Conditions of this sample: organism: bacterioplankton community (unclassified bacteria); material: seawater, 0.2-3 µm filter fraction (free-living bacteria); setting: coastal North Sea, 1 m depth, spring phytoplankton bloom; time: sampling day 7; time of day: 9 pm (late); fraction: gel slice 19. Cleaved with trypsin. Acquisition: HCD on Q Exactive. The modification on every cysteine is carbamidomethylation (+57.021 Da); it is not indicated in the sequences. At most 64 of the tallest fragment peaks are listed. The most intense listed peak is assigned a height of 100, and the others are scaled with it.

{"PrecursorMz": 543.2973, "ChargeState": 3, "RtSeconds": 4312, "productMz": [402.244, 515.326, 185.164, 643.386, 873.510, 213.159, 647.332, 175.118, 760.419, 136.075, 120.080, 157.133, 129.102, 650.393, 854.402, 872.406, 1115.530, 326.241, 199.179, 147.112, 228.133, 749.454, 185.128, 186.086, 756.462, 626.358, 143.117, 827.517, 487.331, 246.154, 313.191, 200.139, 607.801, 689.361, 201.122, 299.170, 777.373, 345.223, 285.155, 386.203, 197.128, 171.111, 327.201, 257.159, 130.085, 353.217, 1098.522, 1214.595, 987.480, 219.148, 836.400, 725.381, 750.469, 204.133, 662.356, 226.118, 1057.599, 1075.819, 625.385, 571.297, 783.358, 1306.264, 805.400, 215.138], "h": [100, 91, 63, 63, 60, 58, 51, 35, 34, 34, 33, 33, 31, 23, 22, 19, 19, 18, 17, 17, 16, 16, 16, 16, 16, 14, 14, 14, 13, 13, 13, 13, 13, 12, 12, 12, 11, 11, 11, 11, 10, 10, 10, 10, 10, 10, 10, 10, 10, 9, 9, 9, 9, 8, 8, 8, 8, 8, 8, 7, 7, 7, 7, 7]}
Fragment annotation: no ion series assigned
Candidates, best first: not identified